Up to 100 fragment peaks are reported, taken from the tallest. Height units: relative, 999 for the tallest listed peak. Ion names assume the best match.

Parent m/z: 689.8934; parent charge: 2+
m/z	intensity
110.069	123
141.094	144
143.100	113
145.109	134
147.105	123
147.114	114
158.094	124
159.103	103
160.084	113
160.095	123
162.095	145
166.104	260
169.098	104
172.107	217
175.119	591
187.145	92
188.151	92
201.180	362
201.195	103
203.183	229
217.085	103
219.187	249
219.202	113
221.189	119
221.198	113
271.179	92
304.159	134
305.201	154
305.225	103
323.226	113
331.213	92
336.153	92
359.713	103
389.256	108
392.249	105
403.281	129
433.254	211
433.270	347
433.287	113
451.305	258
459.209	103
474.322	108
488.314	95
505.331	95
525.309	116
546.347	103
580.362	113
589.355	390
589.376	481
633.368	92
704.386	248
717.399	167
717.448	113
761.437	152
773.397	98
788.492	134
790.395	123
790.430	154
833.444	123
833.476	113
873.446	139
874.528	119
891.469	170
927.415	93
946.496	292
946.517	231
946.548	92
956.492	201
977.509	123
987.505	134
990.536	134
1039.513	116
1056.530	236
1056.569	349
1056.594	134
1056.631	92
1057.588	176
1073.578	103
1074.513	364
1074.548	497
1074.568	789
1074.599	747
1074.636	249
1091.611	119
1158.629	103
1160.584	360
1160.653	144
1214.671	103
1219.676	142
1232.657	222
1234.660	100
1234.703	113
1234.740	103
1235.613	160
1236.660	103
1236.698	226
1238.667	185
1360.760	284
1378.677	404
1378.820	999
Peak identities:
y1	175.119
y3	389.256
y4	488.314
y5	589.376
y6	704.386
y7	833.444
y8	946.517
b1	433.270
b2	546.347
b4	790.430
b5	891.469
b6	990.536
y1-NH3	158.094
y2-NH3	271.179
b4-NH3	773.397
b5-H2O	873.446
b7-H2O	1073.578
b7-NH3	1074.568
internal-LEDT	459.209
Assignment: [iTRAQ8plex]-QLEDTVTLR [confident, 99%]
Modifications: an iTRAQ 8-plex tag on the N-terminus
Theoretical neutral mass: 1377.7770 Da
Error: -3.5 ppm
Backbone bonds with an ion: 7 of 8
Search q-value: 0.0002
From protein: non-specific serine/threonine protein kinase (CDC42BPB, A0ABI7X6C2)
Residues: 510-518
Protein's organism: Felis catus
Order not fixed by the main ion series: T7-L8

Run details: Species: Felis catus. Cats were orally infected with Toxoplasma gondii PRU cysts or given PBS, and six organs were harvested on day 7 post-infection. iTRAQ 8-plex proteomics compared infected and control cats in each organ. Sample conditions: time: 7 days post-infection. Proteolysis: trypsin. Instrument | TripleTOF 5600.